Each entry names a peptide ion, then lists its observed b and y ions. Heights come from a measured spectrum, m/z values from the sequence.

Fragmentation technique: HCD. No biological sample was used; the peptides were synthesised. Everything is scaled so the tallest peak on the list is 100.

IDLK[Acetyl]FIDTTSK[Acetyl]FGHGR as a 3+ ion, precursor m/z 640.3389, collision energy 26
229.118 (25) [b(2)]
232.140 (6) [y(2)]
287.148 (1) [y(5)++]
342.202 (6) [b(3)]
369.199 (3) [y(3)]
372.201 (2) [y(6)++]
415.717 (4) [y(7)++]
426.221 (12) [y(4)]
466.241 (4) [y(8)++]
512.308 (13) [b(4)]
516.765 (12) [y(9)++]
573.289 (14) [y(5)]
574.278 (29) [y(10)++]
630.820 (33) [y(11)++]
659.376 (8) [b(5)]
704.354 (100) [y(12)++]
743.395 (7) [y(6)]
772.460 (1) [b(6)]
789.407 (50) [y(13)++]
830.427 (13) [y(7)]
845.949 (32) [y(14)++]
903.463 (34) [y(15)++]
931.474 (8) [y(8)]
988.535 (1) [b(8)]
1032.522 (9) [y(9)]
1147.549 (16) [y(10)]
1260.633 (5) [y(11)]
1407.702 (4) [y(12)]

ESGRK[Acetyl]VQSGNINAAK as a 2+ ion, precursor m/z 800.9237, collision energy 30
147.113 (43) [y(1)]
218.150 (61) [y(2)]
289.187 (51) [y(3)]
403.230 (46) [y(4)]
430.204 (9) [b(4)]
516.314 (11) [y(5)]
543.270 (52) [b(10)++]
599.812 (41) [b(11)++]
600.310 (29) [b(5)]
656.834 (33) [b(12)++]
687.378 (8) [y(7)]
692.352 (100) [b(13)++]
699.378 (32) [b(6)]
727.871 (19) [b(14)++]
736.402 (48) [y(14)++]
774.410 (23) [y(8)]
827.437 (49) [b(7)]
902.469 (11) [y(9)]
914.469 (17) [b(8)]
971.490 (9) [b(9)]
1001.537 (7) [y(10)]
1085.533 (51) [b(10)]
1171.643 (11) [y(11)]
1198.617 (44) [b(11)]
1312.660 (43) [b(12)]
1383.698 (42) [b(13)]
1454.735 (38) [b(14)]

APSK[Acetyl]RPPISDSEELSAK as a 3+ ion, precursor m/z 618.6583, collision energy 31
147.113 (10) [y(1)]
169.097 (12) [b(2)]
218.150 (6) [y(2)]
305.182 (10) [y(3)]
388.724 (6) [b(7)++]
418.266 (6) [y(4)]
445.266 (6) [b(8)++]
547.309 (2) [y(5)]
582.336 (4) [b(5)]
636.820 (6) [y(12)++]
654.333 (2) [b(12)++]
714.870 (10) [y(13)++]
718.854 (6) [b(13)++]
763.383 (8) [y(7)]
799.923 (17) [y(14)++]
843.439 (100) [y(15)++]
878.410 (6) [y(8)]
891.965 (27) [y(16)++]
965.442 (23) [y(9)]
1272.632 (2) [y(12)]

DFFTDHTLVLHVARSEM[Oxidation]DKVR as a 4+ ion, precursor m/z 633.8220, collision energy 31
175.119 (13) [y(1)]
263.103 (66) [b(2)]
274.187 (2) [y(2)]
332.676 (7) [y(5)++]
402.282 (19) [y(3)]
410.171 (12) [b(3)]
440.713 (16) [y(7)++]
448.566 (18) [y(11)+++]
486.261 (6) [y(12)+++]
489.222 (2) [b(8)++]
517.309 (9) [y(4)]
519.284 (7) [y(13)+++]
554.282 (15) [y(9)++]
590.661 (3) [y(15)+++]
603.817 (33) [y(10)++]
636.348 (17) [y(16)+++]
663.828 (13) [b(11)++]
664.345 (19) [y(5)]
672.346 (32) [y(11)++]
674.690 (24) [y(17)+++]
708.372 (67) [y(18)+++]
713.362 (6) [b(12)++]
728.888 (15) [y(12)++]
757.395 (100) [y(19)+++]
778.422 (10) [y(13)++]
793.387 (3) [y(6)]
834.964 (14) [y(14)++]
880.419 (27) [y(7)]
885.488 (16) [y(15)++]
934.968 (2) [b(16)++]
977.436 (9) [b(8)]
1011.531 (5) [y(17)++]
1076.505 (15) [b(9)]
1189.589 (10) [b(10)]

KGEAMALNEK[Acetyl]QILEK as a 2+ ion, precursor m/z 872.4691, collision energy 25
147.113 (51) [y(1)]
276.155 (67) [y(2)]
386.203 (50) [b(4)]
389.239 (100) [y(3)]
502.324 (31) [y(4)]
517.244 (72) [b(5)]
588.281 (31) [b(6)]
621.811 (63) [b(11)++]
678.353 (53) [b(12)++]
701.365 (79) [b(7)]
734.895 (19) [b(13)++]
799.416 (23) [b(14)++]
800.488 (31) [y(6)]
808.422 (23) [y(14)++]
929.530 (24) [y(7)]
944.451 (27) [b(9)]
1043.573 (98) [y(8)]
1156.657 (88) [y(9)]
1227.694 (87) [y(10)]
1242.615 (63) [b(11)]
1355.699 (72) [b(12)]
1468.783 (50) [b(13)]
1597.825 (24) [b(14)]

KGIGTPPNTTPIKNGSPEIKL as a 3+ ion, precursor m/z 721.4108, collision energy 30
132.102 (7) [y(1)]
186.124 (7) [b(2)]
260.197 (100) [y(2)]
299.208 (14) [b(3)]
356.229 (7) [b(4)]
373.281 (24) [y(3)]
383.216 (5) [b(8)++]
433.740 (17) [b(9)++]
457.277 (67) [b(5)]
493.287 (7) [y(9)++]
554.330 (10) [b(6)]
598.356 (31) [y(11)++]
599.376 (17) [y(5)]
710.401 (10) [b(14)++]
743.430 (10) [y(7)]
765.425 (26) [b(8)]
782.428 (14) [b(16)++]
830.954 (5) [b(17)++]
853.478 (64) [y(16)++]
857.473 (26) [y(8)]
866.473 (14) [b(9)]
895.476 (45) [b(18)++]
932.512 (12) [y(18)++]
952.018 (26) [b(19)++]
967.521 (43) [b(10)]
985.568 (17) [y(9)]
1017.565 (7) [y(20)++]
1098.652 (7) [y(10)]
1177.658 (14) [b(12)]
1195.704 (36) [y(11)]

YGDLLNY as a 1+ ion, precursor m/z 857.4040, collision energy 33
182.081 (1) [y(1)]
221.092 (5) [b(2)]
296.124 (9) [y(2)]
336.119 (100) [b(3)]
409.208 (3) [y(3)]
449.203 (27) [b(4)]
562.287 (8) [b(5)]
676.330 (2) [b(6)]